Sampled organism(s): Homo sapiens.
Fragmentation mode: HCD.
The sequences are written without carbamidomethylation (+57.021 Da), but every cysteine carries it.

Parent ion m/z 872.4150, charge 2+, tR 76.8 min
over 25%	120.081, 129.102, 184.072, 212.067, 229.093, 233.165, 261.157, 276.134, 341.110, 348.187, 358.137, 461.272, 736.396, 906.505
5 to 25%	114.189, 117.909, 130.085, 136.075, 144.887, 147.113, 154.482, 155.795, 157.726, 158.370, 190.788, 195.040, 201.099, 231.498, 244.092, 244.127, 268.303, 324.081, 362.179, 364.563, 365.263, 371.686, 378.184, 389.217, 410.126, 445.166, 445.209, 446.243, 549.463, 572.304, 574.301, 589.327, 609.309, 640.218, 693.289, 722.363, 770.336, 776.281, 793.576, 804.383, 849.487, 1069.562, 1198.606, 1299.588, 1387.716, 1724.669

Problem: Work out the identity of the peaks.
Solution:
120.081,F immonium
129.102,y1-H2O
130.085,y1-NH3
136.075,Y immonium
147.113,y1
201.099,a2
212.067,b2-NH3
229.093,b2
244.092,internal NE
244.127,y2-NH3
261.157,y2
276.134,internal FQ
341.110,b3-NH3
348.187,y3
358.137,b3
389.217,internal LFQ
445.166,b4
446.243,internal GLFQ
461.272,y4
572.304,y5-NH3
589.327,y5
736.396,y6
849.487,y7
906.505,y8
1069.562,y9
1198.606,y10

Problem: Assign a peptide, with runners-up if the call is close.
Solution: NNESTEYGLFQISNK (99%)

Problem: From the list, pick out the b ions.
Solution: b2, b3 and b4.

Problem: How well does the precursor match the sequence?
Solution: The mass error is +2.5 ppm, as the calculated m/z is 872.4128.

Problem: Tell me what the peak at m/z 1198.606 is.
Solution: Assignment for m/z 1198.606: y10, i.e. the last 10 residues (EYGLFQISNK), charge 1+.

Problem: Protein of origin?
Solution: Alpha-lactalbumin (LALBA, P00709), residues 63 to 77.